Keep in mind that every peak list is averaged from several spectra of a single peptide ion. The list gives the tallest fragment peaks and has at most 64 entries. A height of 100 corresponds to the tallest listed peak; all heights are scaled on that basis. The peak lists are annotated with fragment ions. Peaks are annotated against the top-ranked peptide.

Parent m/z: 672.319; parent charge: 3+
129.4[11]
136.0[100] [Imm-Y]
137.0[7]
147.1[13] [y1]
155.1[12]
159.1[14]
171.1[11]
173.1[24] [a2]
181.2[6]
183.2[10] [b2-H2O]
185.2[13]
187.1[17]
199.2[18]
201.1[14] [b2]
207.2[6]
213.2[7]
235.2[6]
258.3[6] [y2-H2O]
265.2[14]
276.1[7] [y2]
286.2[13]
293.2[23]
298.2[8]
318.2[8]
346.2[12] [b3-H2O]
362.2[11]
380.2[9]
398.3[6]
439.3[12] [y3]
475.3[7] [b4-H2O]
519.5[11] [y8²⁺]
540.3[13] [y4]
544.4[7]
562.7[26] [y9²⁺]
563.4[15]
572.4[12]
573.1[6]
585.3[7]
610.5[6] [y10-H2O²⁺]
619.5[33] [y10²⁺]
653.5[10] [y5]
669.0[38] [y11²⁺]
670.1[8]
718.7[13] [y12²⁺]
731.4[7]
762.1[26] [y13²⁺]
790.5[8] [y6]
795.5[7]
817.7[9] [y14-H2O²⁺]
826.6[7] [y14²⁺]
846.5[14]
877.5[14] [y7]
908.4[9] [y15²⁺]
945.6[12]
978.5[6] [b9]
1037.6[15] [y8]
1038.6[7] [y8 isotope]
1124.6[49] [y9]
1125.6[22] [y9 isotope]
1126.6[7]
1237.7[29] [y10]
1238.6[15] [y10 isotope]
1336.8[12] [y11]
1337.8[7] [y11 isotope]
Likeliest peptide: EAYESVVLSC[+57.0215]SHLTYEK
Estimated probability: 99%
Alternatives: -
Mods: carbamidomethylation on C10
Molecular formula: C88H135N21O31S
Share of listed intensity explained: 65%
Bonds covered: 15 of 16

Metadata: Taxon: Zea mays. The experiment used HCD for fragmentation. MS2 resolution: low (0.5 m/z tolerance).